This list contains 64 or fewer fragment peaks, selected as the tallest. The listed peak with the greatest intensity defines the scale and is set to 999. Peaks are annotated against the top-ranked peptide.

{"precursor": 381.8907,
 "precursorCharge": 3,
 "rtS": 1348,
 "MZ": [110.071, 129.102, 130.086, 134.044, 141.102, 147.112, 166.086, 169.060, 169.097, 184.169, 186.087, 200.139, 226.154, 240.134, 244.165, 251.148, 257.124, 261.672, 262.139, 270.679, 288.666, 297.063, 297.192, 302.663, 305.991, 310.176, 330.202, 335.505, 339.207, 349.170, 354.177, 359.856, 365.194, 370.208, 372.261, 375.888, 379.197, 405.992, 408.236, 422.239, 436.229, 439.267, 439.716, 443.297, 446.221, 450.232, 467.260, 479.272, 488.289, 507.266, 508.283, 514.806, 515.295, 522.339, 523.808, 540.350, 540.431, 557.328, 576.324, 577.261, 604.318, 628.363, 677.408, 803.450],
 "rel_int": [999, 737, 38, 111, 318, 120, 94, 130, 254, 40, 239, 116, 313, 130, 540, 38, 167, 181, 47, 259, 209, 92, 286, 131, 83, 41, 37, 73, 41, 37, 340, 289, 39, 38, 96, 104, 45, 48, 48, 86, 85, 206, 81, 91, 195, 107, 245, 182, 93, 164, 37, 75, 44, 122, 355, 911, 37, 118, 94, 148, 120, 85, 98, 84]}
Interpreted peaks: 147.11 -> y1 +K; 244.17 -> y2 +P; 372.26 -> y3 +K; 443.30 -> y4 +A; 540.35 -> y5 +P; 270.68 -> y5++; 677.41 -> y6 +H; 339.21 -> y6++; 488.29 -> y9++ +ANL; 523.81 -> y10++ +A; 169.10 -> b2 +PA; 240.13 -> b3 +A; 354.18 -> b4 +N; 467.26 -> b5 +L; 604.32 -> b6 +H; 302.66 -> b6++; 129.10 -> y1-H2O; 130.09 -> y1-NH3; 226.15 -> y2-H2O; 515.30 -> y10-NH3++; 450.23 -> b5-NH3; 141.10 -> a2; 439.27 -> a5; 576.32 -> a6; 375.89 -> precursor-H2O+++; 186.09 -> int AN; 200.14 -> int AK; 251.15 -> int LH; 257.12 -> int AAN; 297.19 -> int PAK; 365.19 -> int NLH; 370.21 -> int AANL; 436.23 -> int ANLH; 110.07 -> immonium H
Proposed peptide: PAANLHPAKPK (99%)
Modifications: none
Molecular formula: C52H86N16O13
Theoretical neutral mass: 1142.6560 Da
Precursor mass error: -5.0 ppm
Intensity explained: 72%
Bonds covered: 10 of 10
Protein: DNA-dependent protein kinase catalytic subunit (PRKDC, P78527)
Residues: 608-618
Taxon: Homo sapiens
Neutral mass: 1142.650 Da

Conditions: The sample analysed here came from Homo sapiens. Note that fragmentation was by HCD.